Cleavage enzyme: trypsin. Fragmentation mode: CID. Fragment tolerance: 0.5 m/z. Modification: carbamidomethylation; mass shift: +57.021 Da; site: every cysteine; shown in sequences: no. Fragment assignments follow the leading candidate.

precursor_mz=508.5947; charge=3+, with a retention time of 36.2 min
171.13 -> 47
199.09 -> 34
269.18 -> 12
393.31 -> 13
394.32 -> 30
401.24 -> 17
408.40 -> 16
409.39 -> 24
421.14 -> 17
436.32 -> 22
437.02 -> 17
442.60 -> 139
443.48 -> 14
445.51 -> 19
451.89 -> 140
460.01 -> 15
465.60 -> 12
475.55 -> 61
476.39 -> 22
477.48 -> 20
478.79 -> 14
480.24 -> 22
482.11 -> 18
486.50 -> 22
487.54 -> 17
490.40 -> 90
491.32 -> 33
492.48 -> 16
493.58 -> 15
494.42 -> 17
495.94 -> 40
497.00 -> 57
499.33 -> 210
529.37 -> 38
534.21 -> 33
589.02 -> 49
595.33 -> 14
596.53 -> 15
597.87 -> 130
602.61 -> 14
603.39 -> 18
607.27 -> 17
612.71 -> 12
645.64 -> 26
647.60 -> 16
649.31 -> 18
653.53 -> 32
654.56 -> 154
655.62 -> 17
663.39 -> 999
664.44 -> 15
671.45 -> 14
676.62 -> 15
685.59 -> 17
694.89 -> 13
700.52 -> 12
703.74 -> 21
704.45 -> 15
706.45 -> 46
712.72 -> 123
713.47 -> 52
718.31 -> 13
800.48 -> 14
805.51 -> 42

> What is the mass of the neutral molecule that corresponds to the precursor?
1522.762 Da, calculated as (m/z − 1.00728) × 3.

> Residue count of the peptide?
A total of 13 residues.

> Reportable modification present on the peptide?
Yes, the peptide bears a heavy SILAC label on K7 and a heavy SILAC label on K13.

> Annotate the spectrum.
534.21 (y(4)), 706.45 (y(6)), 529.37 (y(9)^2+), 597.87 (y(10)^2+), 663.39 (y(11)^2+), 442.60 (y(11)^3+), 712.72 (y(12)^2+), 199.09 (b(2)), 495.94 (b(9)^2+), 654.56 (y(11)-H2O^2+), 171.13 (a(2))

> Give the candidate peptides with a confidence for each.
VVMHTNK[Label:13C(6)15N(2)]GDMTFK[Label:13C(6)15N(2)] - very strong

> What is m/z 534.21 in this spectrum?
That peak, m/z 534.21, is y(4): the last 4 residues (MTFK), charge 1+.